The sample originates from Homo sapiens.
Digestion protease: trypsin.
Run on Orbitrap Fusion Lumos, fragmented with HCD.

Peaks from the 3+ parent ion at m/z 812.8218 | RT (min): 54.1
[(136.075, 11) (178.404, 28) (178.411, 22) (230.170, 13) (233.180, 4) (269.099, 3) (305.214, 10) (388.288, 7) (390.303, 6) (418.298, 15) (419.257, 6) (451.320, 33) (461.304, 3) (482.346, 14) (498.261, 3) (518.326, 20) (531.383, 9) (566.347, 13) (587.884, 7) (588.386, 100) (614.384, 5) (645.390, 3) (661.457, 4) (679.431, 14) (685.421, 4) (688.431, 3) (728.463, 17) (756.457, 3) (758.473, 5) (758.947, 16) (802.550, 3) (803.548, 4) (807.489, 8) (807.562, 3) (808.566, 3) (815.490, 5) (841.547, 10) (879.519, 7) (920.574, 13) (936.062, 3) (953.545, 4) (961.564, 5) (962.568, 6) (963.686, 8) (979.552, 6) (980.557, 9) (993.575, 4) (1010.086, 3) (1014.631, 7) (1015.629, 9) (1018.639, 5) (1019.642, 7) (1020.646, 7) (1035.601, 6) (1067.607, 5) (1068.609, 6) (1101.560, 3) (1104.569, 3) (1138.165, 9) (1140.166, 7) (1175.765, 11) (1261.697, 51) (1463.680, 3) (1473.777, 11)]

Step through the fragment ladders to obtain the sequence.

Neutral precursor mass: 2435.444 Da, from m/z 812.8218 at charge 3+.

y ladder, read from the C-terminal end, beginning with water plus a proton (19.018):
y1 451.320: +432.302 = K(+304.21)
y2 566.347: +115.027 = D
y3 679.431: +113.084 = L/I
y4 807.489: +128.058 = Q
y5 920.574: +113.085 = L/I
y6 1035.601: +115.027 = D
y8 1261.697: +226.096 = a gap (could be E + P, in either order)
y10 1473.777: +212.080 = a gap (could be D + P, in either order)
What remains between the final y ion and the whole peptide (MH+)? 962.67 = a stretch of undetermined residues

Here is the b series, read from the N-terminus and starting from a proton (1.007):
b1 418.298: +417.291 = L/I with the terminal +304.21
b2 531.383: +113.085 = L/I
b3 963.686: +432.303 = K(+304.21)
b5 1175.765: +212.079 = a gap (could be D + P, in either order)

Together the steps give [+304.2071]-LLK[+304.2071][212.079 Da][226.096 Da]DLQLDK[+304.2071], with each open stretch written as its mass. Any L could be I.

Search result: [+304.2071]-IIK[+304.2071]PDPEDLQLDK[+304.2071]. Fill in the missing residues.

PD weighs 212.080, for the gap of 212.079.
PE weighs 226.095, for the gap of 226.096.
Calculated mass 2435.446 Da; observed 2435.444 Da.

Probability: 99%
Peak labels: 305.214 tag ion | 390.303 a1 | 418.298 b1 | 451.320 y1 | 482.346 b3++ | 531.383 b2 | 566.347 y2 | 588.386 b5++ | 645.390 internal-K[+304.2071]PD | 679.431 y3 | 758.473 internal-IK[+304.2071]PD | 758.947 b8++ | 807.489 y4 | 815.490 b9++ | 879.519 b10++ | 920.574 y5 | 936.062 b11++ | 953.545 y11++ | 963.686 b3 | 993.575 b12++ | 1010.086 y12++ | 1035.601 y6 | 1175.765 b5 | 1261.697 y8 | 1473.777 y10